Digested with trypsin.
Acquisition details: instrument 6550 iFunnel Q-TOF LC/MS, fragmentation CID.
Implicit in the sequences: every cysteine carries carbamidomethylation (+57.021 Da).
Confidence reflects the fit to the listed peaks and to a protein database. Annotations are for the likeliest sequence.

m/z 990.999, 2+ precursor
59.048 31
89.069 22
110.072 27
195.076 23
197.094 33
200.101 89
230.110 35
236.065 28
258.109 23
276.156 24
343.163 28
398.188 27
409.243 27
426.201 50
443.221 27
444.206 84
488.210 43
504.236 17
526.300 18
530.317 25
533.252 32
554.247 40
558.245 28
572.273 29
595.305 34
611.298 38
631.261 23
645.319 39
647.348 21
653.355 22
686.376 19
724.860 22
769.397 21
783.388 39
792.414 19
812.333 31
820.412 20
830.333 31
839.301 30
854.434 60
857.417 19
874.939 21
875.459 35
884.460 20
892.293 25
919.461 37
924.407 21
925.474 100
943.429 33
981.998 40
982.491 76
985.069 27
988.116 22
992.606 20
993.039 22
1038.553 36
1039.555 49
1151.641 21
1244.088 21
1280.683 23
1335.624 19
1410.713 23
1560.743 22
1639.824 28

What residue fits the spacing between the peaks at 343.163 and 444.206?
Subtraction gives 101.043, which matches the residue mass of threonine (T) (101.048).

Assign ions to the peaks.
* 276.156 = y2 +EK
* 533.252 = y4 +EQ
* 783.388 = y6 +HL
* 854.434 = y7 +A
* 925.474 = y8 +A
* 1038.553 = y9 +L
* 1151.641 = y10 +L
* 1280.683 = y11 +E
* 769.397 = y13++ +QE
* 919.461 = y16++ +AQT
* 343.163 = b3 +[Acetyl]-TAQ
* 444.206 = b4 +T
* 572.273 = b5 +Q
* 943.429 = b8 +EEL
* 724.860 = b13++
* 874.939 = y15-H2O++
* 197.094 = b2-H2O
* 426.201 = b4-H2O
* 554.247 = b5-H2O
* 812.333 = b7-H2O
* 1560.743 = b14-NH3
* 981.998 = precursor-H2O++
* 982.491 = precursor-NH3++
* 200.101 = internal AQ
* 258.109 = internal QE
* 110.072 = immonium H

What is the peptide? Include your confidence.
[Acetyl]-TAQTQEELLAAHLEQEK (0.99)

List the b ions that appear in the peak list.
b3, b4, b5, b8 and b13.

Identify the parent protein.
Nascent polypeptide-associated complex subunit alpha-like protein (L484_002489, W9S3Y1, Morus notabilis), residues 2 to 18.